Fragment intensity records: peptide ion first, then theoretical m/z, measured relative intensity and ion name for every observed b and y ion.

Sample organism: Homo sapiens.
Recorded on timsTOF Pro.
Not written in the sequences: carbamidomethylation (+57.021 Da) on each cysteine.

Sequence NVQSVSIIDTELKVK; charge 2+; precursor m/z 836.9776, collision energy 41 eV
(342.1772 74.3) "b3"
(374.2762 51.3) "y3"
(429.2092 65.5) "b4"
(616.4028 69.9) "y5"
(832.4775 35.4) "y7"
(841.4778 19.5) "b8"
(945.5615 36.3) "y8"
(1058.6456 50.4) "y9"
(1145.6776 100.0) "y10"
(1244.7460 8.0) "y11"
(1331.7781 41.6) "y12"

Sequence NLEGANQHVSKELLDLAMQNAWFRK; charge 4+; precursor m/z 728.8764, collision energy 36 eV
(303.2139 46.2) "y2"
(357.1768 51.5) "b3"
(450.2823 31.8) "y3"
(540.7740 51.5) "y8²⁺"
(576.2925 71.2) "y9²⁺"
(636.3616 53.8) "y4"
(690.3481 100.0) "y11²⁺"
(707.3987 46.2) "y5"
(821.4417 35.6) "y6"
(916.9787 60.6) "b17²⁺"
(949.5002 44.7) "y7"
(1080.5408 34.8) "y8"
(1093.5806 62.1) "y18²⁺"
(1232.1079 65.1) "b22²⁺"
(1264.6619 36.4) "y10"

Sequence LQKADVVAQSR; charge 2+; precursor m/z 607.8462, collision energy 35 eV
(242.1499 50.0) "b2"
(390.2096 35.0) "y3"
(441.2820 13.1) "b4"
(461.2467 46.9) "y4"
(556.3090 5.6) "b5"
(560.3151 100.0) "y5"
(659.3835 46.9) "y6"
(754.4457 59.4) "b7"
(774.4105 58.7) "y7"
(845.4476 35.0) "y8"
(973.5425 58.1) "y9"
(1101.6011 49.4) "y10"

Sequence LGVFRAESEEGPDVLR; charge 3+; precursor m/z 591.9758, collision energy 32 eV
(387.2714 89.7) "y3"
(501.2485 73.2) "y9²⁺"
(502.2984 61.4) "y4"
(599.3511 58.3) "y5"
(656.3726 52.0) "y6"
(679.3389 67.7) "y12²⁺"
(743.8622 90.5) "b14²⁺"
(752.8732 66.2) "y13²⁺"
(773.4305 74.0) "b7"
(785.4152 61.4) "y7"
(802.4073 72.5) "y14²⁺"
(830.9181 100.0) "y15²⁺"
(914.4578 40.2) "y8"
(989.5051 20.5) "b9"
(1001.4898 22.8) "y9"
(1130.5323 40.9) "y10"
(1175.5691 18.1) "b11"

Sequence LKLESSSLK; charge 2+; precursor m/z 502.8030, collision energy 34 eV
(260.1969 57.0) "y2"
(347.2289 65.9) "y3"
(434.2609 64.3) "y4"
(521.2930 100.0) "y5"
(650.3356 34.6) "y6"
(763.4196 69.3) "y7"
(891.5146 11.2) "y8"

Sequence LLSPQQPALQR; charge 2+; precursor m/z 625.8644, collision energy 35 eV
(227.1754 87.2) "b2"
(539.3188 41.0) "b5"
(584.3515 100.0) "y5"
(667.3774 78.6) "b6"
(712.4100 47.0) "y6"
(840.4686 49.6) "y7"
(937.5214 58.1) "y8"
(1024.5535 56.4) "y9"

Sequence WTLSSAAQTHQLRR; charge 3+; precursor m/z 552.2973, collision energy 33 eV
(288.1343 71.7) "b2"
(505.2861 36.8) "y8²⁺"
(540.8047 99.1) "y9²⁺"
(575.2824 55.7) "b5"
(584.3207 100.0) "y10²⁺"
(627.8367 90.6) "y11²⁺"
(646.3195 52.8) "b6"
(684.3787 84.9) "y12²⁺"
(734.9026 45.3) "y13²⁺"
(810.4693 51.9) "y6"
(1254.6661 26.4) "y11"

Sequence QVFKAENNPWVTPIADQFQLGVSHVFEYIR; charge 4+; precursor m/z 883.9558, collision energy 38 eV
(375.2027 65.7) "b3"
(514.7616 100.0) "b9²⁺"
(861.9517 70.1) "y14²⁺"
(919.4652 58.4) "y15²⁺"
(931.4632 51.8) "b8"
(963.5047 57.7) "y7"
(1011.5258 16.8) "y17²⁺"
(1060.0522 70.1) "y18²⁺"
(1110.5760 79.5) "y19²⁺"
(1160.1102 43.8) "y20²⁺"
(1206.6266 56.9) "y10"
(1214.5953 71.5) "b10"

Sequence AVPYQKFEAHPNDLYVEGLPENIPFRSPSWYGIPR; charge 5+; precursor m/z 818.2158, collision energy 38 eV
(442.2773 44.5) "y4"
(683.3568 42.2) "y11²⁺"
(731.8831 65.3) "y12²⁺"
(749.3597 49.7) "b13²⁺"
(788.4252 55.5) "y13²⁺"
(791.4199 31.8) "y6"
(805.9017 35.8) "b14²⁺"
(845.4467 37.0) "y14²⁺"
(878.4519 60.7) "y7"
(887.4334 20.2) "b15²⁺"
(909.9680 41.6) "y15²⁺"
(936.9676 44.5) "b16²⁺"
(958.4943 89.0) "y16²⁺"
(975.5047 30.1) "y8"
(1001.4889 60.7) "b17²⁺"
(1029.9996 100.0) "b18²⁺"
(1043.5471 41.0) "y18²⁺"
(1062.5367 36.4) "y9"
(1086.5416 52.0) "b19²⁺"
(1108.0684 43.4) "y19²⁺"
(1171.5895 23.7) "b10"
(1361.6792 5.2) "b24²⁺"

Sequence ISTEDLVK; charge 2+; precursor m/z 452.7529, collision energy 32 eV
(431.2137 69.8) "b4"
(474.2922 44.2) "y4"
(546.2406 96.5) "b5"
(603.3348 100.0) "y5"
(704.3825 90.7) "y6"
(791.4146 87.2) "y7"

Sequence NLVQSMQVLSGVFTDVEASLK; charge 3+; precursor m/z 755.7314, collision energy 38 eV
(327.2027 45.2) "b3"
(505.2637 100.0) "y9²⁺"
(547.3086 63.4) "y5"
(646.3770 69.2) "y6"
(801.3923 42.3) "b7"
(862.4504 75.0) "y16²⁺"
(862.4517 53.8) "y8"
(900.4608 53.8) "b8"

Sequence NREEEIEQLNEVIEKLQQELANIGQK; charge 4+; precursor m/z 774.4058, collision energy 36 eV
(332.1928 21.0) "y3"
(445.2769 38.0) "y4"
(450.7065 48.7) "b7²⁺"
(514.7358 18.4) "b8²⁺"
(529.2365 31.7) "b4"
(559.3198 18.1) "y5"
(571.2778 62.7) "b9²⁺"
(630.3569 21.8) "y6"
(658.2791 26.9) "b5"
(685.3936 6.6) "y12²⁺"
(692.8206 100.0) "b11²⁺"
(742.3548 48.0) "b12²⁺"
(743.4410 40.6) "y7"
(749.9149 66.8) "y13²⁺"
(771.3632 48.3) "b6"
(798.8969 22.9) "b13²⁺"
(806.4568 56.8) "y14²⁺"
(855.9911 36.9) "y15²⁺"
(872.4836 53.5) "y8"
(900.4058 32.1) "b7"
(920.5124 26.9) "y16²⁺"
(977.5338 19.6) "y17²⁺"
(984.0076 26.6) "b16²⁺"
(1000.5422 37.3) "y9"
(1028.4644 39.8) "b8"
(1034.0758 28.8) "y18²⁺"
(1048.0370 27.7) "b17²⁺"
(1128.6007 34.7) "y10"
(1141.5483 20.3) "b9"
(1255.5913 34.0) "b10"
(1384.6339 30.2) "b11"